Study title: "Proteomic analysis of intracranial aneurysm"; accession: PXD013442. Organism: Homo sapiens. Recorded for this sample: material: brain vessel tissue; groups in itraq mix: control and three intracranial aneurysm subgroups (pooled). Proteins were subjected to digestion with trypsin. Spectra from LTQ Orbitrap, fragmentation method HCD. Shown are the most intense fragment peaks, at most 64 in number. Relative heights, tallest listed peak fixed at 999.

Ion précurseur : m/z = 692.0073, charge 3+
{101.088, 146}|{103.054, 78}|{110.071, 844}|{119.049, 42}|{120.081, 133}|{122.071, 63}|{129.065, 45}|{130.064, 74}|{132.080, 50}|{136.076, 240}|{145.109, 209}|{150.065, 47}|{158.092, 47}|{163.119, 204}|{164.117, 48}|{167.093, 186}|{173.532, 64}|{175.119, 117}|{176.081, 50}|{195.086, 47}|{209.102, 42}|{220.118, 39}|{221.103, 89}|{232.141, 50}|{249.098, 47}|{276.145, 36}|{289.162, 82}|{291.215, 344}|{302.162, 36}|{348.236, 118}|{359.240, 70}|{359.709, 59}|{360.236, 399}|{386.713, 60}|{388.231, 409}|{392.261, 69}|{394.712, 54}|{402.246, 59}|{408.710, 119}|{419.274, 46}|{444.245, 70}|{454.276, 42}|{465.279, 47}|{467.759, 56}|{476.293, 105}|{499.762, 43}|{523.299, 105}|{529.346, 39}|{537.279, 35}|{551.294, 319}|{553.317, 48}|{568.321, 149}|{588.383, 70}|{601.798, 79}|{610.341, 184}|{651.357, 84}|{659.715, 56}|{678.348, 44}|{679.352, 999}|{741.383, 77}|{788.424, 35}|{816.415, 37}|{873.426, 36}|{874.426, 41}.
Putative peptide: (itraq4)-SGVYQHVTGEMMGGHAIR (99%)
Chemical formula: C85[13C]3H140N27[15N]O26S2
Matched intensity: 63%
Backbone bonds with an ion: 13 of 17
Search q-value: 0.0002
Source protein: Cathepsin B (CTSB, P07858)
Position in protein: 264-281
Taxon: Homo sapiens
Neutral mass: 2073.000 Da
Order taken from the database: V7-G9, G14-H15, A16-I17
Peak assignments: 110.071 imm(H), 136.076 imm(Y), 145.109 tag ion, 158.092 y1-NH3, 167.093 int(GH-CO), 175.119 y1, 195.086 int(GH), 209.102 int(HA), 232.141 b1, 289.162 b2, 359.240 y3, 360.236 a3, 388.231 b3, 408.710 b6++, 499.762 b8-H2O++, 523.299 a4, 537.279 b9++, 551.294 b4, 553.317 y5, 601.798 b10++, 610.341 y6, 651.357 a5, 679.352 b5, 741.383 y7, 816.415 b6